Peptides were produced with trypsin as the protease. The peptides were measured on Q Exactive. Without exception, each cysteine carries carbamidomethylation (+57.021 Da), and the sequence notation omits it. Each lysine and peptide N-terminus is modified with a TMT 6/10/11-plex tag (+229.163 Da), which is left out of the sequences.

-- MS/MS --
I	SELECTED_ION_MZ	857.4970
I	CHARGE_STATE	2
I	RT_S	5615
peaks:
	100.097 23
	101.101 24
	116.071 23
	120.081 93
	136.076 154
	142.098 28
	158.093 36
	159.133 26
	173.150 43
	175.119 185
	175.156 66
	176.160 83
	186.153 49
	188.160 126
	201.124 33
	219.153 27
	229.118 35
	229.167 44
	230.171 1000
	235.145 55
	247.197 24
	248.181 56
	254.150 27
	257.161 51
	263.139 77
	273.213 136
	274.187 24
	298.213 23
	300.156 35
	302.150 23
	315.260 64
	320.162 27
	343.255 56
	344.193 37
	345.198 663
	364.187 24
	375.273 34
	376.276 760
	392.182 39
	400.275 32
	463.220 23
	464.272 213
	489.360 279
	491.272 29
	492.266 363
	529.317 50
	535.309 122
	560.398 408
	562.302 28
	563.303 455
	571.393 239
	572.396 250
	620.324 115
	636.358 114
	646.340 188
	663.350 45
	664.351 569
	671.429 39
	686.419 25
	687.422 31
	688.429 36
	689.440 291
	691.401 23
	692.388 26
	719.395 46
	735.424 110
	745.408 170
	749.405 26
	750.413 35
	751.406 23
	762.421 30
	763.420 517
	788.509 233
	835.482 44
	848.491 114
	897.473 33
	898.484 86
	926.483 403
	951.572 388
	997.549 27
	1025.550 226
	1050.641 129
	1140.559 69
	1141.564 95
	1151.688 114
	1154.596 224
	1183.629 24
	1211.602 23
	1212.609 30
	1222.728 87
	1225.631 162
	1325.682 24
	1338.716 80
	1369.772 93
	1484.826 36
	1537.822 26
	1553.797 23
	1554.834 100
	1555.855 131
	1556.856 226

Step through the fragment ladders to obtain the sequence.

Precursor neutral mass is 1712.979 Da (m/z 857.4970, charge state 2+).

y series from the C-terminal end, starting value H2O + H+ (19.018):
y1 376.276: +357.258 = K(+229.16)
y2 489.360: +113.084 = L/I
y3 560.398: +71.038 = A
y4 689.440: +129.042 = E
y5 788.509: +99.069 = V
y6 951.572: +163.063 = Y
y7 1050.641: +99.069 = V
y8 1151.688: +101.047 = T
y9 1222.728: +71.040 = A
The last y ion falls 491.26 short of MH+, which corresponds to possibly D + F, or M + M, after taking off the terminal +229.16

The b ladder begins at 1.007 (a proton) and is read from the N-terminus:
b1 345.198: +344.191 = D with the terminal +229.16
b2 492.266: +147.068 = F
b3 563.303: +71.037 = A
b4 664.351: +101.048 = T
b5 763.420: +99.069 = V
b6 926.483: +163.063 = Y
b7 1025.550: +99.067 = V
b8 1154.596: +129.046 = E
b9 1225.631: +71.035 = A
b10 1338.716: +113.085 = L/I
(MH+ - H2O) less the final b ion: 357.26 = K(+229.16)

The peptide assignment is DFATVYVEAIK, for which the calculated mass is 1712.975 Da. Note that the steps do not separate L from I.

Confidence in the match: 99%
Peak identities: 120.081 (imm. F); 136.076 (imm. Y); 201.124 (internal TV); 229.118 (internal VE); 230.171 (intact tag); 235.145 (internal VY-CO); 263.139 (internal VY); 300.156 (internal VEA); 302.150 (internal FAT-H2O); 320.162 (internal FAT); 345.198 (b1); 364.187 (internal TVY); 376.276 (y1); 392.182 (internal YVE); 463.220 (internal YVEA); 464.272 (a2); 489.360 (y2); 492.266 (b2); 535.309 (a3); 560.398 (y3); 563.303 (b3); 636.358 (a4); 646.340 (b4-H2O); 664.351 (b4); 671.429 (y4-H2O); 689.440 (y4); 735.424 (a5); 745.408 (b5-H2O); 763.420 (b5); 788.509 (y5); 848.491 (parent-H2O++); 898.484 (a6); 926.483 (b6); 951.572 (y6); 1025.550 (b7); 1050.641 (y7); 1151.688 (y8); 1154.596 (b8); 1222.728 (y9); 1225.631 (b9); 1338.716 (b10)